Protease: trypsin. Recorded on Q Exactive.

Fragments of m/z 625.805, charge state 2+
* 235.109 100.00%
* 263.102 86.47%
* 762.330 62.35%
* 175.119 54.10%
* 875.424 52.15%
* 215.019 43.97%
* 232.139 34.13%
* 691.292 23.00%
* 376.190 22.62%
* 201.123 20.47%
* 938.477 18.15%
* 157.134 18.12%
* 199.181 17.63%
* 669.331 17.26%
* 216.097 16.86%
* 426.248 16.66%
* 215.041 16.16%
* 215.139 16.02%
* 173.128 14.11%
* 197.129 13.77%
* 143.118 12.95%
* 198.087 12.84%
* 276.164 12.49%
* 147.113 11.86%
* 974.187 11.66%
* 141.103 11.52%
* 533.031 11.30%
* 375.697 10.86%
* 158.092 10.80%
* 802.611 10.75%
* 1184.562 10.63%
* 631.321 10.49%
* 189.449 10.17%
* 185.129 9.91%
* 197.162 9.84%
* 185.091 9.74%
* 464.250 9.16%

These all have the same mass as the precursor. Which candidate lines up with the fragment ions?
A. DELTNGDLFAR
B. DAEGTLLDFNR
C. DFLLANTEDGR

Option C. A count of matched b and y ions gives 1 for A, 1 for B and 7 for C.

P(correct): 99%
Labelled peaks:
  157.134 internal-LA-CO
  158.092 y1-NH3+
  175.119 y1+
  185.129 internal-LA
  198.087 internal-NT-H2O
  216.097 internal-NT
  232.139 y2+
  235.109 a2+
  263.102 b2+
  376.190 b3+
  691.292 y6+
  762.330 y7+
  875.424 y8+